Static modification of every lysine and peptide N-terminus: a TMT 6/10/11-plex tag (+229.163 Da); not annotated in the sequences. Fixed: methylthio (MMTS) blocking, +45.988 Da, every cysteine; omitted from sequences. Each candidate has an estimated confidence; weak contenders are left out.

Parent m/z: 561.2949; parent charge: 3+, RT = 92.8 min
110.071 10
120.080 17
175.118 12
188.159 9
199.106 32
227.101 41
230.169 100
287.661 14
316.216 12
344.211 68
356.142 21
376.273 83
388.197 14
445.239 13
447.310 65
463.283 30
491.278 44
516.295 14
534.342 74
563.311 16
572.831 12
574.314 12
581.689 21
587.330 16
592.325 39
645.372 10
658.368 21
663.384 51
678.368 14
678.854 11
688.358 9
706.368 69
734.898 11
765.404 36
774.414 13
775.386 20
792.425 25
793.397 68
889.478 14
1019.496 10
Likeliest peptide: NFTNSPEESAK
P(correct): 99%
Modified residues: only the fixed ones | Elemental formula: C67[13C]8H118N16[15N]2O25 | Mass error: -5.7 ppm | Intensity explained: 85% | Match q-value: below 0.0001 | Order not fixed by the main ion series: none
Fragment assignments:
120.080	Imm-F
199.106	PE-CO internal
227.101	PE internal
230.169	whole tag
316.216	a1
344.211	b1
356.142	PEE internal
376.273	y1
445.239	y6 2+
447.310	y2
463.283	a2
491.278	b2
534.342	y3
574.314	b3-H2O
592.325	b3
645.372	y4-H2O
663.384	y4
678.368	a4
688.358	b4-H2O
706.368	b4
765.404	a5
774.414	y5-H2O
775.386	b5-H2O
792.425	y5
793.397	b5
889.478	y6
1019.496	b7

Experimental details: Organisms in this study: Mus musculus and Rattus norvegicus. The proteins underwent trypsin digestion. The instrument used was Q Exactive HF.